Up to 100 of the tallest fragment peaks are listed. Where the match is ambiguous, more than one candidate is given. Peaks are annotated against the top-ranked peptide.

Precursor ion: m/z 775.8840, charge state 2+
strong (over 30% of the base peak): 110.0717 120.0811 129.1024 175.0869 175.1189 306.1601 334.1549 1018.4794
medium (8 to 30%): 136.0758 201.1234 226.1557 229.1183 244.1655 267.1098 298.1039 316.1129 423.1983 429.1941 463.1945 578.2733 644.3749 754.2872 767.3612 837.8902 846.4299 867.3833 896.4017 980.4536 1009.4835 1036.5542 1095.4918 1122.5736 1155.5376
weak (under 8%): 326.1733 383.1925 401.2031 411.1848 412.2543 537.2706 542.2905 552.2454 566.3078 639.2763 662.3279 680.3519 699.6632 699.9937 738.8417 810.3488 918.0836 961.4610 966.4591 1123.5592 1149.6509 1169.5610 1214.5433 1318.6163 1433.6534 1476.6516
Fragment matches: F immonium = 120.0811, y1-H2O+ = 129.1024, b3-H2O+ = 298.1039, b3+ = 316.1129, a4+ = 401.2031, b4-H2O+ = 411.1848, b4+ = 429.1941, y4+ = 537.2706, b5+ = 542.2905, y6+ = 767.3612, y7+ = 896.4017, y8+ = 1009.4835, y9+ = 1122.5736
Candidate: EADLILETEENFK, 99%
PTMs: none; Elemental formula: C68H107N15O26; Mass error: +1.5 ppm; Intensity explained: 28%; Backbone bonds with an ion: 6 of 12; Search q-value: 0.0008; Residues the ladder does not order: E1-D3, T8-E9, E10-K13

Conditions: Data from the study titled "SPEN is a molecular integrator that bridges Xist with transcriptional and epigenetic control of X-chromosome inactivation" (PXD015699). The sample comes from Mus musculus. Conditions of this sample: material: nuclear extract; extract: GFP-trap immunoprecipitate. Proteins were cut into peptides with trypsin. The instrument was Q Exactive HF-X, and the fragmentation method was HCD.